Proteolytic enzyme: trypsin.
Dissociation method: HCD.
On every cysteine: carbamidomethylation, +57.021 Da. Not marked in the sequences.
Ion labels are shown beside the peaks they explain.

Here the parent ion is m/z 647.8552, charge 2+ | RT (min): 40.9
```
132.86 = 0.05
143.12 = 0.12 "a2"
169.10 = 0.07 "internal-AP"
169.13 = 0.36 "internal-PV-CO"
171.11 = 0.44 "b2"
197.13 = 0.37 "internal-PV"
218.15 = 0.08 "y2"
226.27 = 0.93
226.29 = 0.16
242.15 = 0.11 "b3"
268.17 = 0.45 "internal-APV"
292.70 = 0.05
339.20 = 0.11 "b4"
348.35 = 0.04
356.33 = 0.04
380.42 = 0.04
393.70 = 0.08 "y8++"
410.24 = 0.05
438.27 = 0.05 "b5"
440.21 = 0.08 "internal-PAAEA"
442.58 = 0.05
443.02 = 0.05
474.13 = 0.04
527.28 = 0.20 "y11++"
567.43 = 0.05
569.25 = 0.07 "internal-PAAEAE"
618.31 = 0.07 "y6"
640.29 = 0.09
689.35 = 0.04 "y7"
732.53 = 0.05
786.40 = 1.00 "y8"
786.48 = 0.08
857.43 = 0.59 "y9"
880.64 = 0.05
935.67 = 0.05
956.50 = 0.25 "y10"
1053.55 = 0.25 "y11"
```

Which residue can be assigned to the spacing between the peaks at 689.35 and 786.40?
With a residue mass of 97.05, proline (P) matches the gap of 97.05.

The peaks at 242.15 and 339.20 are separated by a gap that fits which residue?
Difference 97.05, in line with proline (P) (residue mass 97.05).

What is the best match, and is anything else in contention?
#1 VAAPVAPAAEAEAK (very high)

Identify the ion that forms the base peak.
The m/z 786.40 peak is y8, meaning the last 8 residues (PAAEAEAK), charge 1+.

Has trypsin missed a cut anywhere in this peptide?
Zero.

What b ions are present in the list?
b2, b3, b4 and b5.

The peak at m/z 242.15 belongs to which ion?
It is b3 at m/z 242.15: the first 3 residues (VAA), charge 1+.